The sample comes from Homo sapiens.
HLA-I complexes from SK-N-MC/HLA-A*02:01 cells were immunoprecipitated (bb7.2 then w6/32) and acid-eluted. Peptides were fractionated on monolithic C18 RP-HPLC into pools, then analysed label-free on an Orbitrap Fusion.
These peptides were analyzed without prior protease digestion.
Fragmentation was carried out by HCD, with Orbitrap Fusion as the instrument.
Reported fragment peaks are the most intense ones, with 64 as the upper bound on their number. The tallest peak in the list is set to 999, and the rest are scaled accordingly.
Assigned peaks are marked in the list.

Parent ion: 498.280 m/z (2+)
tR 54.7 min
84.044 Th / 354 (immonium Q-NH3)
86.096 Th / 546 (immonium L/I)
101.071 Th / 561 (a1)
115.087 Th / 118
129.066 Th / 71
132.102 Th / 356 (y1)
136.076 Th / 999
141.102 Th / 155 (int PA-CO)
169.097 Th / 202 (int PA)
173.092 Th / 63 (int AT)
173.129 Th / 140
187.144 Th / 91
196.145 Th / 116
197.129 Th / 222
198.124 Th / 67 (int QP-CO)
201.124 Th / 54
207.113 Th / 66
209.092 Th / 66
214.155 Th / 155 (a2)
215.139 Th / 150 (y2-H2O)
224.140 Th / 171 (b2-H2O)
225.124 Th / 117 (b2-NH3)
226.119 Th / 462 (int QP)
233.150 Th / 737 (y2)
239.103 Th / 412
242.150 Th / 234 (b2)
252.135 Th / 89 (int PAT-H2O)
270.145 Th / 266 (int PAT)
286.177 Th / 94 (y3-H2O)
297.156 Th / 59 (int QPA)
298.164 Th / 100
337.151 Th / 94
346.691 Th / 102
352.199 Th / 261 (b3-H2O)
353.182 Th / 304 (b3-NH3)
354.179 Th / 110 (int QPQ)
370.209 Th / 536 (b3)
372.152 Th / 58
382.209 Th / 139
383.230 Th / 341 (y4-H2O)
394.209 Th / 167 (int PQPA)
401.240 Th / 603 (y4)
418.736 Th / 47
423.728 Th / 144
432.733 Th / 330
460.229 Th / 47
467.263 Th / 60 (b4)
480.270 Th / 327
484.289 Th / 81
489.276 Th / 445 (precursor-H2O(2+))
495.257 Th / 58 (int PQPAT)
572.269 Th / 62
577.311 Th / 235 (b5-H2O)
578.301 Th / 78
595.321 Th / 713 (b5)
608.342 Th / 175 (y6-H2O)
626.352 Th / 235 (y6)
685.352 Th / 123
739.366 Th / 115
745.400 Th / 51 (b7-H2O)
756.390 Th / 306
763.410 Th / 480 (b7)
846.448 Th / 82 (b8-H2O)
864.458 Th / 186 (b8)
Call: QLQPQPATL - high, 99%
Modified residues: none
Elemental formula: C44H74N12O14
Calculated mass: 994.5447 Da
Explained intensity: 69%
Backbone bonds with an ion: 6 of 8
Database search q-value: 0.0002
Protein match: Numb-like protein (NUMBL, Q9Y6R0)
Neutral mass: 994.545 Da
Residues the ladder does not order: Q1-L2, P6-A7